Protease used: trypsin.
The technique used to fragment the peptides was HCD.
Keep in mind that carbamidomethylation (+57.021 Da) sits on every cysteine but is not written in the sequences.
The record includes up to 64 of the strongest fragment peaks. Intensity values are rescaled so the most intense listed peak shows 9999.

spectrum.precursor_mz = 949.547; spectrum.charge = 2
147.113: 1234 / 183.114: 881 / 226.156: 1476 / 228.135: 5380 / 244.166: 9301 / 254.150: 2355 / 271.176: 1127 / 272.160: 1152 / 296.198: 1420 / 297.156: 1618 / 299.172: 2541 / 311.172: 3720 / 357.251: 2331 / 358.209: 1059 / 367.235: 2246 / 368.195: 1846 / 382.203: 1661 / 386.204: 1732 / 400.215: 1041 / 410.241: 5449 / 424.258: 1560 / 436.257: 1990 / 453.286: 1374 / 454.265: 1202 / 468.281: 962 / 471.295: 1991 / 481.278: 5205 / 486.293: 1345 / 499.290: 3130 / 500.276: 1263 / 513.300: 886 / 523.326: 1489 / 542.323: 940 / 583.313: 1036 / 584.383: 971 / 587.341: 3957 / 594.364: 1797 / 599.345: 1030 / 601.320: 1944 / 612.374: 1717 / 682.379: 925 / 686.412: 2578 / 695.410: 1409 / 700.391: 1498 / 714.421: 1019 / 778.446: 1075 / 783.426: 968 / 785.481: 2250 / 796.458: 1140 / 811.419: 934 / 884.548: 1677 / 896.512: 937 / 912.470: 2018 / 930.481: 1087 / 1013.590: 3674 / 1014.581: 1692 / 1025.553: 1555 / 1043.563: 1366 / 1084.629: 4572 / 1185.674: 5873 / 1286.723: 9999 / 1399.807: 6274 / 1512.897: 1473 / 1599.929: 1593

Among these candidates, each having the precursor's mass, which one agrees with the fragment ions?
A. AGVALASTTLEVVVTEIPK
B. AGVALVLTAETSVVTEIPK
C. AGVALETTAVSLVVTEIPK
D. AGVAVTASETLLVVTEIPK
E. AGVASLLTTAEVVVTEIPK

Candidate E. Matches among the b and y ions: 12 for A, 10 for B, 10 for C, 12 for D and 20 for E.

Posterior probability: 0.99
Peak labels: 147.113 y_1+, 226.156 y_2-H2O+, 228.135 b_3+, 244.166 y_2+, 254.150 int(ASL-H2O), 271.176 a_4+, 272.160 int(ASL), 299.172 b_4+, 357.251 y_3+, 358.209 a_5+, 368.195 b_5-H2O+, 386.204 b_5+, 468.281 y_4-H2O+, 471.295 a_6+, 481.278 b_6-H2O+, 486.293 y_4+, 499.290 b_6+, 587.341 y_5+, 594.364 b_7-H2O+, 612.374 b_7+, 686.412 y_6+, 695.410 b_8-H2O+, 785.481 y_7+, 796.458 b_9-H2O+, 884.548 y_8+, 1013.590 y_9+, 1084.629 y_10+, 1185.674 y_11+, 1286.723 y_12+, 1399.807 y_13+, 1512.897 y_14+, 1599.929 y_15+